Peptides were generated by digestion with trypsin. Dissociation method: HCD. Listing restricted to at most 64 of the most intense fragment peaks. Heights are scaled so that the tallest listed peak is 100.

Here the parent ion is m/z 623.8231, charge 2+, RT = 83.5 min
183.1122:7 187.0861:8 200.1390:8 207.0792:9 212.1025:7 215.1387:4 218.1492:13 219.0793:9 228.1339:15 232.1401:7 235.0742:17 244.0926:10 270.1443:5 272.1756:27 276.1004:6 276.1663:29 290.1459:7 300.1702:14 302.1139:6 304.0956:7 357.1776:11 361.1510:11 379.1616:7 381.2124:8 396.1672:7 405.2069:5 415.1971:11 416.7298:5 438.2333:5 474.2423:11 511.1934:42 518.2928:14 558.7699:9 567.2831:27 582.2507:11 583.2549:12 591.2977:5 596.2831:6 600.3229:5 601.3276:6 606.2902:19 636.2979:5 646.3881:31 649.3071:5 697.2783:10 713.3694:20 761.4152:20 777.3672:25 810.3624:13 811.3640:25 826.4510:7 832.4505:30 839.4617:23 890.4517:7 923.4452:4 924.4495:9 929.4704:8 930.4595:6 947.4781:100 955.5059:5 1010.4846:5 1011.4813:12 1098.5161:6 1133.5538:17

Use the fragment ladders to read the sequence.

With m/z 623.8231 and charge 2+, the precursor has a neutral mass of 1245.632 Da.

y series | from C-terminus | start H2O + H+ (19.018):
y2 276.1663: +257.1485 = perhaps E + K, or R + T (order unknown)
y3 405.2069: +129.0406 = E
y4 518.2928: +113.0859 = L/I
y5 646.3881: +128.0953 = K
y6 761.4152: +115.0271 = D
y7 832.4505: +71.0353 = A
y8 947.4781: +115.0276 = D
y9 1133.5538: +186.0757 = W
What is left from the last y ion to MH+: 113.09 = L/I

b series (read from the N-terminus; start 1.007, a proton):
b2 300.1702: +299.1629 = perhaps L/I + W (order unknown)
b3 415.1971: +115.0269 = D

Combined: LWDADKLE(257.1485 Da). These steps give only the mass of each gap. L = Leu or Ile.

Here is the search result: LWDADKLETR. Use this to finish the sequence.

257.1485 Da is TR, whose residues add up to 257.149.
Peptide mass: 1245.635 Da (calculated).

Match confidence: 0.99
Matched peaks: y2 at 276.1663, y3 at 405.2069, y4 at 518.2928, y5 at 646.3881, y6 at 761.4152, y6++ at 381.2124, y7 at 832.4505, y7++ at 416.7298, y8 at 947.4781, y8++ at 474.2423, y9 at 1133.5538, y9++ at 567.2831, b2 at 300.1702, b3 at 415.1971, y8-H2O at 929.4704, y8-NH3 at 930.4595, y9-NH3++ at 558.7699, b5-H2O at 583.2549, a2 at 272.1756, WD internal at 302.1139
Apparently also in the isolation window: M(+15.99)SSILDYEDR, charge 2, m/z 622.78; its peaks: b2 at 235.0742, y2 at 290.1459, y4 at 582.2507, y5 at 697.2783, y6 at 810.3624, y7 at 923.4452, y8 at 1010.4846